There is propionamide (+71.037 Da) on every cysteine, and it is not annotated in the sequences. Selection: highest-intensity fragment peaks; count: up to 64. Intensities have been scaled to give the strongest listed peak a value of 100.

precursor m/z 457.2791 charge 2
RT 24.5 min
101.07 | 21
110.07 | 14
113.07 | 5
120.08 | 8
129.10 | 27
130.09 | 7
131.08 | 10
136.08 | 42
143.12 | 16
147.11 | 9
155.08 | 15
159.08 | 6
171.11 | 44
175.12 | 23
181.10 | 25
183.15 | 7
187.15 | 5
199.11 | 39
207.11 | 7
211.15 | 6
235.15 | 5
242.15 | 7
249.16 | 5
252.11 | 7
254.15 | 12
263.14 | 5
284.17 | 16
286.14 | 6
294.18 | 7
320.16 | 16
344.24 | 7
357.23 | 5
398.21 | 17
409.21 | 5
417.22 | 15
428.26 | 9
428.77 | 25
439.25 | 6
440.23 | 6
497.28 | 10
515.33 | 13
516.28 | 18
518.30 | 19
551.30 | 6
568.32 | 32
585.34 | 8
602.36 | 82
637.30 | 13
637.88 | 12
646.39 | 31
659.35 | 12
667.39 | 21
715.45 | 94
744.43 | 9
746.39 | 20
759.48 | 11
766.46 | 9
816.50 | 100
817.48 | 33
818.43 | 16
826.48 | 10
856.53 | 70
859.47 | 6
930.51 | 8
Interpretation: PTISQLVR
ID confidence: high
Lower-ranked matches: -
Mods: none; Calculated mass: 912.5393 Da; Bonds covered: 5 of 7; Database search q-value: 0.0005; Observed mass: 912.544 Da; Order not shown by the fragments: Q5-V7
Fragment ions: 101.07 (Q immonium) | 171.11 (a2) | 175.12 (y1) | 181.10 (b2-H2O) | 199.11 (b2) | 294.18 (b3-H2O) | 515.33 (y4) | 585.34 (y5-NH3) | 602.36 (y5) | 715.45 (y6) | 816.50 (y7)
Probably mixed in: ASLRYPEIQVVAVNHK (4+, m/z 456.76): 147.11 (y1) | 159.08 (b2) | 284.17 (y2) | 398.21 (y3) | 428.26 (b4) | 497.28 (y4) | 568.32 (y5) | 667.39 (y6) | 766.46 (y7) | 930.51 (b8)

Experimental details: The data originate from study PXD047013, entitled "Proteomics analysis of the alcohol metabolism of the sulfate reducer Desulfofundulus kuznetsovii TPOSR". Biological source: Desulfofundulus sp. TPOSR. Sample conditions: strain: TPOSR (DSM 110707); genome: GCF_011393055.1; material: cells; treatment: lactate (20 mM) as electron donor; time: mid-exponential phase. Peptides were produced with trypsin as the protease. Mass spectrometer: Orbitrap Exploris 480. Fragmentation method: HCD.